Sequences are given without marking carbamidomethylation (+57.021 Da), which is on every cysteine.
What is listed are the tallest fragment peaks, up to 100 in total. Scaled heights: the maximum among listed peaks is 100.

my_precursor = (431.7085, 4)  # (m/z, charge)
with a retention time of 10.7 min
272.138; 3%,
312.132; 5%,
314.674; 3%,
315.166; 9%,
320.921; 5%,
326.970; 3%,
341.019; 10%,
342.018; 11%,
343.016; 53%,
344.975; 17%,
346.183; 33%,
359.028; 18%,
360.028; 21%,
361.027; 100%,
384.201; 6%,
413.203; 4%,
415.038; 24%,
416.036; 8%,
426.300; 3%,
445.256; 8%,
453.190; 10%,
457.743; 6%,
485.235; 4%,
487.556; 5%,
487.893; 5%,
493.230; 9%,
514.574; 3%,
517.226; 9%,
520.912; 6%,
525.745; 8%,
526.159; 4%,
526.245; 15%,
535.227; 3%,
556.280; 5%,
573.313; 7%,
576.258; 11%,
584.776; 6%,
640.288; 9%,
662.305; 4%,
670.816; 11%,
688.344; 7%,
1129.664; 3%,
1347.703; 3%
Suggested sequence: FVHCIQNHDQVGNR
Chance of being right: 99%
Precursor mass error: +2.3 ppm; Bonds covered: 8 of 13; Protein match: Malto-oligosyltrehalose trehalohydrolase (treZ, Q1DEW3); Protein's organism: Myxococcus xanthus; Measured neutral mass: 1722.805 Da
Peak labels: {"272.138": "y2-NH3", "346.183": "y3", "384.201": "b3", "413.203": "y7^2+", "445.256": "y4", "493.230": "y12^3+", "525.745": "y9-NH3^2+", "526.245": "y13^3+", "556.280": "y5-NH3", "573.313": "y5", "576.258": "b9^2+", "640.288": "b10^2+", "662.305": "y11-NH3^2+", "670.816": "y11^2+", "688.344": "y6"}

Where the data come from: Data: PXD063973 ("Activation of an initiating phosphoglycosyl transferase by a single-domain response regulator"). Species sampled: Myxococcus xanthus DK 1622. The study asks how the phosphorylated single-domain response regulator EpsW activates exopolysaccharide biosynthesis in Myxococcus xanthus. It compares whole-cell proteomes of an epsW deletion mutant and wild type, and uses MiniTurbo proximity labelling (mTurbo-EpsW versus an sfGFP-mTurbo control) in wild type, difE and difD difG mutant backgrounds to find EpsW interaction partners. Sample details: strain: DK1622 background; material: cells. The proteins were cleaved with trypsin. Data were collected with HCD fragmentation on Orbitrap Exploris 480.